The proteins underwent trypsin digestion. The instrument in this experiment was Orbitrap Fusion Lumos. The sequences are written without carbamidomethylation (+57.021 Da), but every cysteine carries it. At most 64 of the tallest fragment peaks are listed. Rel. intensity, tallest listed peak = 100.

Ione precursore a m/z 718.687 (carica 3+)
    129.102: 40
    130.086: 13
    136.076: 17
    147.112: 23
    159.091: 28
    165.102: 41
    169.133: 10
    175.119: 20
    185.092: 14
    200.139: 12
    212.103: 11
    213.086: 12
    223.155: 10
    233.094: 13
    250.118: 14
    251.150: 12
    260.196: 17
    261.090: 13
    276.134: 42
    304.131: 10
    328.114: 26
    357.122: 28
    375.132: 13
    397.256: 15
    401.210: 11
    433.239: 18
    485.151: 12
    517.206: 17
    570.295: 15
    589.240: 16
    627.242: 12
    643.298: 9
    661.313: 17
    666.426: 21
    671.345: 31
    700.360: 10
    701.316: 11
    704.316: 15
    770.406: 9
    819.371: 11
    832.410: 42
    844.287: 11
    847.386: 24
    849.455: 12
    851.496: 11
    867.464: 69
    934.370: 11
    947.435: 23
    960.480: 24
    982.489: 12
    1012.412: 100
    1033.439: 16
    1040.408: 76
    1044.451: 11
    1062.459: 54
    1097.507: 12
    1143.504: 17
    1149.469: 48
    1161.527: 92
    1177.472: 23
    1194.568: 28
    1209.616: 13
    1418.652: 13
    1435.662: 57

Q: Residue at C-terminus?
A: The residue is lysine (K).

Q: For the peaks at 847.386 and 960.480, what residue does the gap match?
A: The peaks are 113.094 apart, matching leucine or isoleucine (L/I) with residue mass 113.084.

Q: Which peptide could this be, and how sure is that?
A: KSTEQSWIPDDPVTHTGQK
Estimated probability: 0.99

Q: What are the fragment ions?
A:
129.102 → y1-H2O
130.086 → y1-NH3
147.112 → y1
159.091 → immonium W
328.114 → internal PDD
433.239 → y4
570.295 → y5
643.298 → b6-H2O
661.313 → b6
671.345 → y6
770.406 → y7
847.386 → b7
849.455 → y8-H2O
867.464 → y8
960.480 → b8
982.489 → y9
1097.507 → y10
1194.568 → y11